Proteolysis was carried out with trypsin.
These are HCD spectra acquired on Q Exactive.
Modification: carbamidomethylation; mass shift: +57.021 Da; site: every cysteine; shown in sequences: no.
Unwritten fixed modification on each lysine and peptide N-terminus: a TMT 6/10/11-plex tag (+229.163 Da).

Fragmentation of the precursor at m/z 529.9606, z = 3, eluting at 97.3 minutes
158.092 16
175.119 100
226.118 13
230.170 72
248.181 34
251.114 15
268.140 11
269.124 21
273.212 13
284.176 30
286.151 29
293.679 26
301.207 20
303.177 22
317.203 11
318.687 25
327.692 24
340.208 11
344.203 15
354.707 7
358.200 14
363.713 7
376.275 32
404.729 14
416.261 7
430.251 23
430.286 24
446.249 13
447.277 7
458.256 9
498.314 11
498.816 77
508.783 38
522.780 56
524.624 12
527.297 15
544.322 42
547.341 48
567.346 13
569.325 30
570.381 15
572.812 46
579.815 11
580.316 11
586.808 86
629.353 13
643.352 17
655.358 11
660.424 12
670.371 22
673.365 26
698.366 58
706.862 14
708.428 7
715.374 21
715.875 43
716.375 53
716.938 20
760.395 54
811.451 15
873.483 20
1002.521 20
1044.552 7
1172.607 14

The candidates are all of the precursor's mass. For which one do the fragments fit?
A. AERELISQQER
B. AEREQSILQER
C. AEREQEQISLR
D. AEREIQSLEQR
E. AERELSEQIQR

Which one? E, AERELSEQIQR. Matched ions (b and y): 9 for A, 8 for B, 8 for C, 11 for D and 19 for E.

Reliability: high
Peak assignments: {"175.119": "y1+", "303.177": "y2+", "416.261": "y3+", "544.322": "y4+", "673.365": "y5+", "760.395": "y6+", "873.483": "y7+", "1002.521": "y8+", "579.815": "y9++", "301.207": "b1+", "430.251": "b2+", "293.679": "b3++", "358.200": "b4++", "458.256": "b6++", "1044.552": "b7+", "522.780": "b7++", "1172.607": "b8+", "586.808": "b8++", "643.352": "b9++", "158.092": "y1-NH3+", "286.151": "y2-NH3+", "527.297": "y4-NH3+", "655.358": "y5-H2O+", "569.325": "b3-NH3+", "698.366": "b4-NH3+", "811.451": "b5-NH3+", "273.212": "a1+", "230.170": "intact tag", "580.316": "y9++ isotope"}